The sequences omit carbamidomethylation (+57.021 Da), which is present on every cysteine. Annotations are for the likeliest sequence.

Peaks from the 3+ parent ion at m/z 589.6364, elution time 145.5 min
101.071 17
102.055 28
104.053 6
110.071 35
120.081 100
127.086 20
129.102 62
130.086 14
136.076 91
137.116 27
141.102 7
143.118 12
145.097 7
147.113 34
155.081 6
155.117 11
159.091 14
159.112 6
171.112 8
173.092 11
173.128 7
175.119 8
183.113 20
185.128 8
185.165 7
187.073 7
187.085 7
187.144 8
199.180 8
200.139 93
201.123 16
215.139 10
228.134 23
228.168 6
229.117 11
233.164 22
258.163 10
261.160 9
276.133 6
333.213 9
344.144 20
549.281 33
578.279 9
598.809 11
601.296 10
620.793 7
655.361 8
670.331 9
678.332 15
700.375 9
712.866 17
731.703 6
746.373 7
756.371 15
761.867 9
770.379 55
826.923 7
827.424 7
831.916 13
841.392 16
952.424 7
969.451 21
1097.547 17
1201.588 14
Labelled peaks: 101.071 imm Q | 102.055 imm E | 129.102 y1-H2O+ | 130.086 y1-NH3+ | 136.076 imm Y | 147.113 y1+ | 200.139 a2+ | 201.123 LD-CO internal | 228.134 b2+ | 228.168 y2-H2O+ | 229.117 LD internal | 333.213 y3+ | 344.144 LDD internal | 598.809 y10++ | 678.332 y6+ | 712.866 y12++ | 761.867 y13-NH3++ | 770.379 y13++ | 826.923 y14++ | 827.424 y14++ 13C | 841.392 y7+ | 952.424 y8-NH3+ | 969.451 y8+ | 1097.547 y9+
Possible identities:
1) NLDDLVKQYESESVK (confidence 99%)
Precursor mass error: +7.9 ppm | Source protein: Protein DOP1B (DOP1B, Q9Y3R5) | Residues: 1548-1562 | Neutral mass: 1765.887 Da | Order not shown by the fragments: D4-L5, E10-E12, S13-V14

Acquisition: Species sampled: Homo sapiens. Recorded for this sample: material: prostate tissue (FFPE radical prostatectomy); extract: whole cell protein extract, SAX fractionated; method: Super-SILAC spike-in reference, Q Exactive. The protein sample was treated with trypsin for digestion. Fragmentation method: HCD.